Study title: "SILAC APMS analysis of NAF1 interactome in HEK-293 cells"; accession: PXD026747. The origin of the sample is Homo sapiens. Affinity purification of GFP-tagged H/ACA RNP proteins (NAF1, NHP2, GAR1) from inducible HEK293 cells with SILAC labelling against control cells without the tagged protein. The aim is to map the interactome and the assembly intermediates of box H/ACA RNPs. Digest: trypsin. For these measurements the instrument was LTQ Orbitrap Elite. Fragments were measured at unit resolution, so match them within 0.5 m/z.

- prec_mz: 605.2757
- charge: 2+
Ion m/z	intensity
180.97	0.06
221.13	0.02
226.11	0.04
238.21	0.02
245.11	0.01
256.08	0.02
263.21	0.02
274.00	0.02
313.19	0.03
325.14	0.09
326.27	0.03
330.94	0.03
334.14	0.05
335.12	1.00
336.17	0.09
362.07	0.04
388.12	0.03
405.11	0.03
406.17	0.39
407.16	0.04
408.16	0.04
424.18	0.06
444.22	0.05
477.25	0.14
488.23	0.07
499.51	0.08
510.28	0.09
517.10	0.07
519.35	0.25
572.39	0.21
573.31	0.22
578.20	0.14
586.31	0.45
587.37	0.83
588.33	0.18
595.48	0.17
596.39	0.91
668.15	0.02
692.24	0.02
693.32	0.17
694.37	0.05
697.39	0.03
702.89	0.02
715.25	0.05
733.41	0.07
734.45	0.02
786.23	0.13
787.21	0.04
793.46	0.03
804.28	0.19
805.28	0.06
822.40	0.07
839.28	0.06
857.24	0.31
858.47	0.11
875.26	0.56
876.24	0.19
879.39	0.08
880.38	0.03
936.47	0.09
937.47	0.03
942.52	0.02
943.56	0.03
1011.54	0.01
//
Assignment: GDTGGEDTAAPGR(+6.02)
Confidence: confident
Other candidates: none in contention
PTMs: a heavy SILAC label on R13
Monoisotopic mass: 1208.5365 Da
Matched intensity: 61%
Bonds covered: 11 of 12
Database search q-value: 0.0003
Neutral mass: 1208.537 Da
Order not fixed by the main ion series: G1-D2
Fragment ions: 180.97: y1 | 238.21: y2 | 335.12: y3 | 406.17: y4 | 477.25: y5 | 578.20: y6 | 693.32: y7 | 822.40: y8 | 879.39: y9 | 936.47: y10 | 519.35: y11++ | 274.00: b3 | 388.12: b5 | 517.10: b6 | 804.28: b9 | 875.26: b10 | 221.13: y2-NH3 | 510.28: y11-H2O++ | 256.08: b3-H2O | 313.19: b4-H2O | 715.25: b8-H2O | 786.23: b9-H2O | 857.24: b10-H2O | 596.39: precursor-H2O++ | 407.16: y4 isotope | 694.37: y7 isotope | 787.21: b9-H2O isotope | 876.24: b10 isotope | 880.38: y9 isotope | 937.47: y10 isotope